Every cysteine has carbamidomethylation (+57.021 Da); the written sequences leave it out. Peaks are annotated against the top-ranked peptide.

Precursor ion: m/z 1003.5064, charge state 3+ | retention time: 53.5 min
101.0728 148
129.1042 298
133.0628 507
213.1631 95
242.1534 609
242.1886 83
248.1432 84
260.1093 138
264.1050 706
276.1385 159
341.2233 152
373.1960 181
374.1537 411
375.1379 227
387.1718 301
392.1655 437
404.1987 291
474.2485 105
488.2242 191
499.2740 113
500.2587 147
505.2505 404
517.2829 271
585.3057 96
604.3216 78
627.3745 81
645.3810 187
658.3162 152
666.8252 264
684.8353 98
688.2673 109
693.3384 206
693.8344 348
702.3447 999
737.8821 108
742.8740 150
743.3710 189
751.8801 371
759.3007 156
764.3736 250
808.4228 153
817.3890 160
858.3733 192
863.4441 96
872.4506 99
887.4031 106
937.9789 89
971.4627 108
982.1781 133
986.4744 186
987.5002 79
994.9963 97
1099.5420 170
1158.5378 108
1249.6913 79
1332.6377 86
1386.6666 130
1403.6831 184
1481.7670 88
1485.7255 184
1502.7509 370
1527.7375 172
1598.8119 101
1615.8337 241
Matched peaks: 101.0728 (Imm-Q), 474.2485 (y_4), 585.3057 (b_5), 684.8353 (b_13^2+), 764.3736 (y_13^2+), 817.3890 (y_7), 1158.5378 (b_11), 1481.7670 (b_14), 1527.7375 (y_13)
Suggested sequence: DAEIRPGSM(+15.99)GQPLLPEFTHVIDDNGQR
Confidence: 60%
Not ruled out: another sequence or form (confidence 40%)

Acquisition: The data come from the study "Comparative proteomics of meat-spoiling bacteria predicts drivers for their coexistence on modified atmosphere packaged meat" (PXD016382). Conditions of this sample: material: bacterial cells; medium: meat simulation medium; time: exponential growth phase. The enzyme used for digestion was trypsin. MS2 spectra: HCD, acquired on Q Exactive HF-X.